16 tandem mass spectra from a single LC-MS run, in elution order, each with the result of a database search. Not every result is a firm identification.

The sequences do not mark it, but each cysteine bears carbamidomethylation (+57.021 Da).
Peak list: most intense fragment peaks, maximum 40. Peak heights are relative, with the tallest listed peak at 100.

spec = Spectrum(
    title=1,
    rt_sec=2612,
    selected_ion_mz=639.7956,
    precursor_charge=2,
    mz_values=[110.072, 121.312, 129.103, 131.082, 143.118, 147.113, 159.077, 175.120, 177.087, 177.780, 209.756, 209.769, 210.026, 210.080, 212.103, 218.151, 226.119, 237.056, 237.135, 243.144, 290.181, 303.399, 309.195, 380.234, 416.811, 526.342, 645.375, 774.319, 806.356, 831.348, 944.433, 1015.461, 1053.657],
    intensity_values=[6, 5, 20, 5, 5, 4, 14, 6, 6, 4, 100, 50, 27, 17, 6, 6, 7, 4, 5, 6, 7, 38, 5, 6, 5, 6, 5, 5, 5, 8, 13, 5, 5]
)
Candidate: NKENQCGIASAS
Posterior probability: 99%
Mods: only the fixed ones
Elemental formula: C49H83N17O21S
Theoretical neutral mass: 1277.5670 Da
Peptide ends: one end was not made by the enzyme
Order taken from the database: N1-K2, E3-C6, A11-S12
Fragment ions:
159.077: y2-H2O+
177.087: y2+
226.119: b2-NH3+
243.144: b2+
774.319: b6+
831.348: b7+
944.433: b8+
1015.461: b9+

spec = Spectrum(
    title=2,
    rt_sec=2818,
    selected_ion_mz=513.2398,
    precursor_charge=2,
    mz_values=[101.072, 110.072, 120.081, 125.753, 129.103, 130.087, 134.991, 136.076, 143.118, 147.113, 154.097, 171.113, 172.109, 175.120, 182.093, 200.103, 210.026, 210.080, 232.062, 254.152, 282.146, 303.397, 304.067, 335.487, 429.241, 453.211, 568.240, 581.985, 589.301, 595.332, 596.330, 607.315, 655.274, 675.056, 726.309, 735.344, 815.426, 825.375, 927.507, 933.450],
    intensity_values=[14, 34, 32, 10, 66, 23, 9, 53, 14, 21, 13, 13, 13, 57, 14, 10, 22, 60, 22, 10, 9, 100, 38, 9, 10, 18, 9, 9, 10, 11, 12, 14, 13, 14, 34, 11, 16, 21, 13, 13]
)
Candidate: QAVASDYDR as its M+1 isotope
Posterior probability: 99%
Mods: none
Elemental formula: C42H65N13O17
Theoretical neutral mass: 1023.4621 Da
Order taken from the database: Q1-A2
Fragment ions:
101.072: a1+
136.076: imm(Y)
172.109: a2+
175.120: y1+
182.093: b2-H2O+
200.103: b2+
282.146: b3-NH3+
453.211: y3+
568.240: y4+
655.274: y5+
726.309: y6+
735.344: b7+
825.375: y7+

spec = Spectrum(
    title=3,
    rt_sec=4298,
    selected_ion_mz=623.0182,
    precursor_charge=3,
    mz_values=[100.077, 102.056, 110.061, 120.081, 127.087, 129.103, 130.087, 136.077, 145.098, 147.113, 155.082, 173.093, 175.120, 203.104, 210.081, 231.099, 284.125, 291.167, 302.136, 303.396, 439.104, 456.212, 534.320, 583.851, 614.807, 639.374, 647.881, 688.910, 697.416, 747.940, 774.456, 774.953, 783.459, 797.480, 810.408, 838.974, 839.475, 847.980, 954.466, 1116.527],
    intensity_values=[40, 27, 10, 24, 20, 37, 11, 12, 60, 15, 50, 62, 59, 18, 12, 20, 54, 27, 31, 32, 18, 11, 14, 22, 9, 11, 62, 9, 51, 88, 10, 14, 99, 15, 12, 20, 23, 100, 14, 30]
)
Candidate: ATEATVQVNRPFKLHR
Posterior probability: 99%
Mods: none
Elemental formula: C82H135N27O23
Theoretical neutral mass: 1866.0224 Da
Peptide ends: one end was not made by the enzyme
Order taken from the database: A1-T2, N9-R10, P11-H15
Fragment ions:
102.056: imm(E)
120.081: imm(F)
145.098: a2+
155.082: b2-H2O+
173.093: b2+
175.120: y1+
203.104: internal-TE-CO
231.099: internal-TE
284.125: b3-H2O+
302.136: b3+
456.212: b5-H2O+
534.320: y8++
583.851: y9++
639.374: y10-NH3++
647.881: y10++
697.416: y11++
747.940: y12++
774.456: y13-H2O++
774.953: y13-H2O++ iso1
783.459: y13++
797.480: y6+
838.974: y14-H2O++
839.475: y14-H2O++ iso1
847.980: y14++

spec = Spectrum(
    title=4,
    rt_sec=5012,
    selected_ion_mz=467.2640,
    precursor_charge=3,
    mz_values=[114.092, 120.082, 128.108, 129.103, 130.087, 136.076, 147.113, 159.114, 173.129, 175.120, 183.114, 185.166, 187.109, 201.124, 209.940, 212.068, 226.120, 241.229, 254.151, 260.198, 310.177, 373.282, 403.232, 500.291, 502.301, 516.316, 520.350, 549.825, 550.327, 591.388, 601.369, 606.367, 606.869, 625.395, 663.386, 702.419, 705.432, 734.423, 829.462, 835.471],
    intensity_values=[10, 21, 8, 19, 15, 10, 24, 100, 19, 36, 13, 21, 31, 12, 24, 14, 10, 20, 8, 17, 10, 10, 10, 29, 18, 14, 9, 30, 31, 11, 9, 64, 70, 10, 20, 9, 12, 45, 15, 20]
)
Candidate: AAN(deam)PQITTVEVVR as its M+1 isotope
Posterior probability: 35%
Next best: AANPQITTVEVVR as its M+2 isotope, probability 30%; AANPQ(deam)ITTVEVVR as its M+1 isotope, probability 10%
Fragment ions for the leading candidate:
175.120: y1+
502.301: y4+
601.369: y5+
702.419: y6+

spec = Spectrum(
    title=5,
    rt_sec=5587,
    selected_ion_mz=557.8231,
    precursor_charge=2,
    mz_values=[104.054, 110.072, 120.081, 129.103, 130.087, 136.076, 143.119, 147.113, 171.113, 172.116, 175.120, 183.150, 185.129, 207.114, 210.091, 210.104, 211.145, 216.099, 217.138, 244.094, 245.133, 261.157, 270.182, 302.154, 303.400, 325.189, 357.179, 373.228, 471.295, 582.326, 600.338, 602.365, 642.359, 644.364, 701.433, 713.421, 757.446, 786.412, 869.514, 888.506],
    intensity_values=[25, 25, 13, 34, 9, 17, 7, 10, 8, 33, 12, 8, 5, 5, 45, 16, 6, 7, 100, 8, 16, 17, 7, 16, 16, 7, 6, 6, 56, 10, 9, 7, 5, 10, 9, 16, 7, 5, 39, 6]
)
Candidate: MIGVIEPINK as its M+1 isotope
Posterior probability: 99%
Mods: none
Elemental formula: C50H88N12O14S
Theoretical neutral mass: 1112.6264 Da
Order taken from the database: M1-I2, P7-I8
Fragment ions:
104.054: imm(M)
129.103: y1-H2O+
130.087: y1-NH3+
143.119: internal-IG-CO
147.113: y1+
171.113: internal-IG
183.150: internal-PI-CO
211.145: internal-PI
217.138: a2+
245.133: b2+
261.157: y2+
270.182: internal-IGV
302.154: b3+
325.189: internal-PIN
471.295: y4+
582.326: y5-H2O+
600.338: y5+
713.421: y6+
869.514: y8+

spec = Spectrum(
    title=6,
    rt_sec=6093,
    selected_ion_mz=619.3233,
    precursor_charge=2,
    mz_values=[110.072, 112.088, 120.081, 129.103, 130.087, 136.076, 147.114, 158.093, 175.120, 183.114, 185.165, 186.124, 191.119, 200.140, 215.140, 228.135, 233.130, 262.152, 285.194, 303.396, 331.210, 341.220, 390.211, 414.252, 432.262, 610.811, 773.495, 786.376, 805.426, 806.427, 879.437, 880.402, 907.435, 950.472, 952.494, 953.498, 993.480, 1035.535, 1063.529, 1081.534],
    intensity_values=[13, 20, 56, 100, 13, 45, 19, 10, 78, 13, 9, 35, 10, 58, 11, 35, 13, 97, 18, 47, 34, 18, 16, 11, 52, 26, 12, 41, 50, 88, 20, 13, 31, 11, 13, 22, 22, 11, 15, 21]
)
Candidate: RRMMMQSGLK
Posterior probability: 30%
Next best: NILMVANEVGR with a sodium ion in place of a proton (+21.982 Da); the site is not settled, probability 10%
Fragment ions for the leading candidate:
112.088: imm(R-NH3)
129.103: y1-H2O+
130.087: y1-NH3+
147.114: y1+
610.811: p-NH3++
907.435: y8-H2O+
1063.529: y9-H2O+
1081.534: y9+

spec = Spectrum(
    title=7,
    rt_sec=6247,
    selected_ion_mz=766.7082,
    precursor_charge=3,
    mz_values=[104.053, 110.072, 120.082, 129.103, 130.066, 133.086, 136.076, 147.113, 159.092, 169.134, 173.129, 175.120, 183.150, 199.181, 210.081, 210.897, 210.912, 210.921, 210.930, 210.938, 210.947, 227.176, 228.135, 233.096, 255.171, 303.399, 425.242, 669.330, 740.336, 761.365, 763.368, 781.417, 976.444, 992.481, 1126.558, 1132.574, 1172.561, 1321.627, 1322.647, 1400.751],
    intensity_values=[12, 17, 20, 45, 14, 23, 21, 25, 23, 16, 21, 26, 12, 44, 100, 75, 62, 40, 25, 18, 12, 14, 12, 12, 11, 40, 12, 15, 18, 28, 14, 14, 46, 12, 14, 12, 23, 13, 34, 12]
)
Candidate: SLNGRDPLSN(deam)APVPISDEEMR
Posterior probability: 45%
Next best: SLN(deam)GRDPLSNAPVPISDEEMR, probability 10%
Fragment ions for the leading candidate:
104.053: imm(M)
173.129: a2+
175.120: y1+
976.444: y8+
992.481: y18++
1126.558: b11+
1172.561: y10+

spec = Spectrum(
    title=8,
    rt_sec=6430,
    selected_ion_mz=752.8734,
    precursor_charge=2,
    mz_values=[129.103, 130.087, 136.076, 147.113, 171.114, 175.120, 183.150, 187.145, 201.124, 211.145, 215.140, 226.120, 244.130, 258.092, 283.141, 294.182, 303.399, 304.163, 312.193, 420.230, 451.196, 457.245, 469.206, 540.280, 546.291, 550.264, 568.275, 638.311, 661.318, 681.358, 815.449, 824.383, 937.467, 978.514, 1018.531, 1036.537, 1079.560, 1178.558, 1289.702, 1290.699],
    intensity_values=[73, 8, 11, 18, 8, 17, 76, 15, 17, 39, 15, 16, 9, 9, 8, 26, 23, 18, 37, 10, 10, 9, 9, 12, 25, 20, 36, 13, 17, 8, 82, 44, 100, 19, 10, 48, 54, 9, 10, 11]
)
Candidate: AN(-nh3)GDKVLYDLEER
Posterior probability: 70%
Fragment ions:
136.076: imm(Y)
175.120: y1+
304.163: y2+
451.196: b5-H2O+
469.206: b5+
540.280: a6+
546.291: y4+
550.264: b6-H2O+
568.275: b6+
661.318: y5+
681.358: b7+
824.383: y6+
937.467: y7+
1018.531: y8-H2O+
1036.537: y8+

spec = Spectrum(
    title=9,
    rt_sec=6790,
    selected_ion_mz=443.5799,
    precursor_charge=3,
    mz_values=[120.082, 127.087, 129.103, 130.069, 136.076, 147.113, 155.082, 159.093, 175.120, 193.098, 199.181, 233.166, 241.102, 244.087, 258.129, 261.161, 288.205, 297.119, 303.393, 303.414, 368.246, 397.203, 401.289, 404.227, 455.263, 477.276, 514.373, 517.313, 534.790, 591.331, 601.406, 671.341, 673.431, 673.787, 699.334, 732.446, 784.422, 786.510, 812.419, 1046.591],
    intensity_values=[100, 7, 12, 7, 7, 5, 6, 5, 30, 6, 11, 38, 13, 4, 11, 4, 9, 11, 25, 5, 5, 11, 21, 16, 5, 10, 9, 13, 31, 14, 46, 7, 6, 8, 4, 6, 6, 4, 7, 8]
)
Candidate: FIDTSLLITQR, carrying a sodium ion in place of a proton (+21.982 Da) at an undetermined site
Posterior probability: 90%
Fragment ions:
120.082: imm(F)
175.120: y1+
233.166: a2+
261.161: b2+
404.227: y3+
517.313: y4+
534.790: y9++
591.331: y10++
671.341: a6+
699.334: b6+
784.422: a7+
812.419: b7+

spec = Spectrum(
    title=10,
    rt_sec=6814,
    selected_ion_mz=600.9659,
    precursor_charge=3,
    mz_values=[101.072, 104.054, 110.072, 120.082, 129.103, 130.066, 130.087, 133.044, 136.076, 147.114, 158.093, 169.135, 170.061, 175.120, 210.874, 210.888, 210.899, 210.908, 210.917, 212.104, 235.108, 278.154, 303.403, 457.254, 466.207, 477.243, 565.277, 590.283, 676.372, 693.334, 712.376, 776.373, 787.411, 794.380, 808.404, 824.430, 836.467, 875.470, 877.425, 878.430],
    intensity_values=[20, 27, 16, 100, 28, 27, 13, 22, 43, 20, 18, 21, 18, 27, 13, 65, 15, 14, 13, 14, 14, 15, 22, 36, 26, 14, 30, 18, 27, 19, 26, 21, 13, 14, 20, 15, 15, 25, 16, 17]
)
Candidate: HNDVVQTMAQGVIEMK as its M+1 isotope
Posterior probability: 99%
Mods: none
Elemental formula: C75H126N22O25S2
Theoretical neutral mass: 1798.8706 Da
Order taken from the database: H1-V4, A9-Q10, G11-E14
Fragment ions:
101.072: imm(Q)
104.054: imm(M)
110.072: imm(H)
129.103: y1-H2O+
130.087: y1-NH3+
147.114: y1+
278.154: y2+
466.207: b4+
565.277: b5+
676.372: y6+
693.334: b6+
776.373: b7-H2O+
787.411: y7-NH3+
794.380: b7+
875.470: y8+

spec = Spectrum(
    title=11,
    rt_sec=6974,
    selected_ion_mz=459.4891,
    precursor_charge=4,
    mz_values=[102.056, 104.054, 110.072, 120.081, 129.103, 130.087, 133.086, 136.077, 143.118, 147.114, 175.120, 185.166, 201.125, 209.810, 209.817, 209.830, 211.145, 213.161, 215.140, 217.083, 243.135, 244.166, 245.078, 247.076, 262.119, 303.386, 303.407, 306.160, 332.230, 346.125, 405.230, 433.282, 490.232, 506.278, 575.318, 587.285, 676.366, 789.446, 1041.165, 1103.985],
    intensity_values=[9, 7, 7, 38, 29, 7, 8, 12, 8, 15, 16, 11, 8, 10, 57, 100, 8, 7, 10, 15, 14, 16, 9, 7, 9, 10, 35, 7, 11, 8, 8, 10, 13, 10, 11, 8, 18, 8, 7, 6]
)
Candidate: LDFNPLTDELTGADGKK as its M+1 isotope
Posterior probability: 90%
Mods: none
Elemental formula: C80H128N20O29
Theoretical neutral mass: 1832.9156 Da
Order taken from the database: L1-N4, L6-E9, G12-D14, G15-K16
Fragment ions:
102.056: imm(E)
120.081: imm(F)
129.103: y1-H2O+
130.087: y1-NH3+
147.114: y1+
201.125: a2+
332.230: y3+
346.125: internal-TDE
490.232: b4+
575.318: y6+
587.285: b5+
676.366: y7+
789.446: y8+

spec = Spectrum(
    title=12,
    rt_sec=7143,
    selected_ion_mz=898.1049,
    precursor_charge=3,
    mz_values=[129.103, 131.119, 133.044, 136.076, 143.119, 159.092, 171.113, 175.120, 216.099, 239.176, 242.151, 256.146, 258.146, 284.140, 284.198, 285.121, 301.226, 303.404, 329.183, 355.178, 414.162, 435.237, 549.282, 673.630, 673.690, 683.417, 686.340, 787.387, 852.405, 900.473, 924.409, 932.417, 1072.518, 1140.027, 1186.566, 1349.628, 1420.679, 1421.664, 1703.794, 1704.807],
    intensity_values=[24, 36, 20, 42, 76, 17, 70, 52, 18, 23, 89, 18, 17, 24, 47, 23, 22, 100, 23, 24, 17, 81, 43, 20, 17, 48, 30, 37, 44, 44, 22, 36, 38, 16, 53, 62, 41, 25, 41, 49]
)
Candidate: GILQSGSAICPWAYNGDITHNPYR as its M+2 isotope
Posterior probability: 98%
Mods: only the fixed ones
Elemental formula: C119H176N34O36S
Theoretical neutral mass: 2689.2707 Da
Order taken from the database: G1-I2, S5-I9, P11-W12, G16-D17, P22-Y23
Fragment ions:
133.044: imm(C(cam))
136.076: imm(Y)
143.119: a2+
159.092: imm(W)
171.113: b2+
175.120: y1+
216.099: internal-QS
242.151: internal-LQ
256.146: internal-PW-CO
284.140: internal-PW
284.198: b3+
329.183: internal-LQS
355.178: internal-PWA
435.237: y3+
549.282: y4+
686.340: y5+
787.387: y6+
852.405: y14++
900.473: y7+
932.417: y15++
1072.518: y9+
1140.027: y20++
1186.566: y10+
1349.628: y11+
1420.679: y12+
1703.794: y14+
1704.807: y14+ iso1

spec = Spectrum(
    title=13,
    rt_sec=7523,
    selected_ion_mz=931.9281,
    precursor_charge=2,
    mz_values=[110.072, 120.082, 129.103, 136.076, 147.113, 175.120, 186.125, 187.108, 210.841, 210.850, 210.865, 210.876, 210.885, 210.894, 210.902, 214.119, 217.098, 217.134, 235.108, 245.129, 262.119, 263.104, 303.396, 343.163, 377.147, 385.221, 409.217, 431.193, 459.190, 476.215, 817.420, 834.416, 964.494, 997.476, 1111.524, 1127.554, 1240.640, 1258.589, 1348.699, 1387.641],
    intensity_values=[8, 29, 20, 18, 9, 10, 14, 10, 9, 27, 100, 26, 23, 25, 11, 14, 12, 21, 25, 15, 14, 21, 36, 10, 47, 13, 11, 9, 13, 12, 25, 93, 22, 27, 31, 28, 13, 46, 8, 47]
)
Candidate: N(deam)FNVEFNYPTENAFR
Posterior probability: 55%
Next best: NFN(deam)VEFNYPTENAFR, probability 40%
Fragment ions for the leading candidate:
120.082: imm(F)
136.076: imm(Y)
175.120: y1+
186.125: internal-NV-CO
214.119: internal-NV
235.108: a2+
262.119: internal-FN
263.104: b2+
343.163: internal-NVE
377.147: b3+
459.190: b4-NH3+
476.215: b4+
834.416: y7+
997.476: y8+
1111.524: y9+
1258.589: y10+
1387.641: y11+

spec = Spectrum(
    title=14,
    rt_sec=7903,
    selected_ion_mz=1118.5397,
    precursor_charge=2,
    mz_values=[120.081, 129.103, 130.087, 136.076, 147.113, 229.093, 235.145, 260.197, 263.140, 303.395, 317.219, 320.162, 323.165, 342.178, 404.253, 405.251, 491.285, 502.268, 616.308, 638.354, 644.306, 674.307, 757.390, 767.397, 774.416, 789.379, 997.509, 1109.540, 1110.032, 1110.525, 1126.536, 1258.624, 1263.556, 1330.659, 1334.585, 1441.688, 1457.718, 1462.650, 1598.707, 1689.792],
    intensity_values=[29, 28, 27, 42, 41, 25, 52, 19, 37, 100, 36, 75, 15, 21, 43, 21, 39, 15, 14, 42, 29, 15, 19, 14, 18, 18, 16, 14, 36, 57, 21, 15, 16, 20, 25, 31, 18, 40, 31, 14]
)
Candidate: VYGLNNIQADEMVEFSSGLK with a sodium ion in place of a proton (+21.982 Da); the site is not settled
Posterior probability: 90%
Fragment ions:
120.081: imm(F)
129.103: y1-H2O+
130.087: y1-NH3+
136.076: imm(Y)
147.113: y1+
229.093: internal-NN
235.145: a2+
260.197: y2+
263.140: b2+
317.219: y3+
320.162: b3+
342.178: internal-LNN
404.253: y4+
491.285: y5+
638.354: y6+
644.306: b6-NH3+
757.390: b7-NH3+
767.397: y7+
774.416: b7+
997.509: y9+
1109.540: p-H2O++
1110.032: p-NH3++
1110.525: b10+
1126.536: y10+
1263.556: y11+
1334.585: y12+
1462.650: y13+
1598.707: b14+
1689.792: y15+

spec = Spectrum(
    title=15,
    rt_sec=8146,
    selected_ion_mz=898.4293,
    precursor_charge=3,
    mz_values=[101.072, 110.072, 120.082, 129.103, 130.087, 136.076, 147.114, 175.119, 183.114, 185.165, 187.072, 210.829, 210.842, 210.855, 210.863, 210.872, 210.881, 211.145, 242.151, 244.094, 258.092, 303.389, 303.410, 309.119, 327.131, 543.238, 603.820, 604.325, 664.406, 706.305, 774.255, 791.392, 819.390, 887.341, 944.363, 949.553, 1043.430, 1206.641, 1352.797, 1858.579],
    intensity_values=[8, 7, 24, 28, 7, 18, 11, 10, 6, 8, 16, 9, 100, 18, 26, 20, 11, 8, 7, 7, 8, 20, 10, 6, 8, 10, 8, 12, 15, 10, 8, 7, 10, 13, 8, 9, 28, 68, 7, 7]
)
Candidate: EMHDM(ox)NIGVGEGTVPCWVYLLQK as its M+1 isotope
Posterior probability: 50%
Next best: EM(ox)HDMNIGVGEGTVPCWVYLLQK as its M+1 isotope, probability 35%
Fragment ions for the leading candidate:
101.072: imm(Q)
110.072: imm(H)
129.103: y1-H2O+
130.087: y1-NH3+
136.076: imm(Y)
147.114: y1+
244.094: internal-GEG
543.238: internal-VPCW
603.820: y9++
604.325: y9++ iso1
664.406: y5+
706.305: internal-PCWVY
774.255: b6+
819.390: internal-PCWVYL
887.341: b7+
944.363: b8+
949.553: y7+
1043.430: b9+
1206.641: y9+

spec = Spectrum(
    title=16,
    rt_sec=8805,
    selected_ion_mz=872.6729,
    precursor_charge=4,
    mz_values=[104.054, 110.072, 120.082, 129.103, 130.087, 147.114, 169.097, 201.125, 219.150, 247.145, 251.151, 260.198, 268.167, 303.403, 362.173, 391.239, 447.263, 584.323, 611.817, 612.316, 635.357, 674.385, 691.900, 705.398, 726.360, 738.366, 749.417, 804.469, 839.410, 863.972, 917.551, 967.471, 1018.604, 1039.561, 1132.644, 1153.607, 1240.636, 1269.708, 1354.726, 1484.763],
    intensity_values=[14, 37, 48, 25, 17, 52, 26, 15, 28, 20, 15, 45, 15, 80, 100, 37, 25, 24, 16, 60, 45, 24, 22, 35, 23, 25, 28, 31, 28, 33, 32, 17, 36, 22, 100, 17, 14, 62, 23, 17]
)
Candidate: GANAVGYTSYPDNVVYKFCELAVQTGMDIFR as its M+2 isotope
Posterior probability: 45%
Next best: GAN(deam)AVGYTSYPDNVVYKFCELAVQTGMDIFR as its M+1 isotope, probability 5%; GANAVGYTSYPDN(deam)VVYKFCELAVQTGMDIFR as its M+1 isotope, probability 5%
Fragment ions for the leading candidate:
104.054: imm(M)
120.082: imm(F)
738.366: y6+
839.410: y7+
967.471: y8+

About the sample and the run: Derived from Drosophila melanogaster. Proteolytic enzyme: trypsin. The fragments were produced by HCD.